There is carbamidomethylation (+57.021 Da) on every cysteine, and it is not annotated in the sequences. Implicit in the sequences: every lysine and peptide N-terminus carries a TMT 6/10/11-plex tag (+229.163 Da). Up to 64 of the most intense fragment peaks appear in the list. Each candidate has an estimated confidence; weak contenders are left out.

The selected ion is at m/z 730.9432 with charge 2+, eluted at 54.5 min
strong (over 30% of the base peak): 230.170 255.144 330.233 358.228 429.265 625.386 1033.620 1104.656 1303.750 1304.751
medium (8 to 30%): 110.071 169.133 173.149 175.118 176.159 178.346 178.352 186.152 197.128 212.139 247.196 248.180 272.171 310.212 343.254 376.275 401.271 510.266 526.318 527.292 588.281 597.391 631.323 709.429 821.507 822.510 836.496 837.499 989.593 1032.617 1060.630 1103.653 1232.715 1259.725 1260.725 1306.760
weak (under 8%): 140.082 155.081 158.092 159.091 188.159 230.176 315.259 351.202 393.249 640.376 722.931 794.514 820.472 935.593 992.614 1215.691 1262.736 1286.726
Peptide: QAPVPVLGPTPR (0.99)
Mods: only the fixed ones | Molecular formula: C64[13C]4H114N17[15N]O17 | Calculated mass: 1459.8714 Da | Precursor error: +0.3 ppm | Explained intensity: 47% | Bonds covered: 8 of 11 | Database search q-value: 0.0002 | Observed mass: 1459.872 Da | Order not shown by the fragments: P5-V6, G8-T10
Fragment annotation: y1 = 175.118, y2 = 272.171, y5 = 527.292, y6 = 640.376, y8 = 836.496, y10 = 1032.617, y11 = 1103.653, b1 = 358.228, b2 = 429.265, b3 = 526.318, b4 = 625.386, b6 = 821.507, y1-NH3 = 158.092, y2-NH3 = 255.144, y5-NH3 = 510.266, a1 = 330.233, a2 = 401.271, a4 = 597.391, int. PVL = 310.212, int. PVPV = 393.249, intact tag = 230.170

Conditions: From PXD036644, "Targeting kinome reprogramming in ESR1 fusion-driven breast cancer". Species in the dataset: Homo sapiens and Mus musculus. The sample: material: patient-derived xenograft tumor; clinical group: ER-positive breast cancer; fraction: 05. Peptides were produced with trypsin as the protease. Instrument: LTQ Orbitrap, HCD.